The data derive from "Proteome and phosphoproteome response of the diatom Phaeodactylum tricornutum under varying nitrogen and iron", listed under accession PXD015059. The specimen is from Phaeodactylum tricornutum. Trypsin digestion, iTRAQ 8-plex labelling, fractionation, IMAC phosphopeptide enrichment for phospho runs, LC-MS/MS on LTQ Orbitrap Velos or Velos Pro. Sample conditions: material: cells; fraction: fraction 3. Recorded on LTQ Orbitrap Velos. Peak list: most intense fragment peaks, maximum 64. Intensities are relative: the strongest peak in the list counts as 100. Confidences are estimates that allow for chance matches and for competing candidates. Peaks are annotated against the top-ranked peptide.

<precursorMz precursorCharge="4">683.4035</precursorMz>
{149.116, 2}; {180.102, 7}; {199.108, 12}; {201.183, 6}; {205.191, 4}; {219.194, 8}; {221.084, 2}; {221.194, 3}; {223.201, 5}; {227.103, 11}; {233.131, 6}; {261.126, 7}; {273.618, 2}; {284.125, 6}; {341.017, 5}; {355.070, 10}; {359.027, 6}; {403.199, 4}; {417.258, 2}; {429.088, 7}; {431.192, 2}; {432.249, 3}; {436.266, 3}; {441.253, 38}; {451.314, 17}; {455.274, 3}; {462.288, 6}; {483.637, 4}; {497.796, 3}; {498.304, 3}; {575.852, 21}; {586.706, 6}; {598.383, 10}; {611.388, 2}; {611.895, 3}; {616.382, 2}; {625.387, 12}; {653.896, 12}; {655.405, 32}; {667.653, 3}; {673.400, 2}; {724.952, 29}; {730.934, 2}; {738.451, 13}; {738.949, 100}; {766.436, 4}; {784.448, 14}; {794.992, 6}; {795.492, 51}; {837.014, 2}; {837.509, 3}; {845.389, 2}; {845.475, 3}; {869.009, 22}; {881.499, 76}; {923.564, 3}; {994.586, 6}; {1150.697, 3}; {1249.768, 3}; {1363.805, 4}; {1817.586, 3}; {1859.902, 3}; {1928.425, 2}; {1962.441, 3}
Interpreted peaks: 451.314 is y1, 598.383 is y2, 655.405 is y3, 784.448 is y4, 881.499 is y5, 441.253 is y5^2, 994.586 is y6, 497.796 is y6^2, 923.564 is b3, 462.288 is b3^2, 1150.697 is b5, 575.852 is b5^2, 1249.768 is b6, 625.387 is b6^2, 653.896 is b7^2, 1363.805 is b8, 738.949 is b9^2, 795.492 is b10^2, 869.009 is b11^2, 766.436 is y4-18, 432.249 is y5-18^2, 616.382 is b6-18^2, 673.400 is b8-18^2, 199.108 is int(PE-28), 227.103 is int(PE), 233.131 is int(LM(+15.99)-28), 261.126 is int(LM(+15.99)), 284.125 is int(PEG), 431.192 is int(PEGF), 498.304 is y6^2+i
Plausible peptides:
#1 (+304.21)-K(+304.21)ADLNVGGILM(+15.99)LPEGFK(+304.21), very high, 99%
Formula: C103[13C]21H208N29[15N]3O33S | Monoisotopic mass: 2729.5918 Da | Backbone bonds with an ion: 13 of 16 | Observed mass: 2729.585 Da | Residues whose order the peaks leave open: K1-D3, L4-N5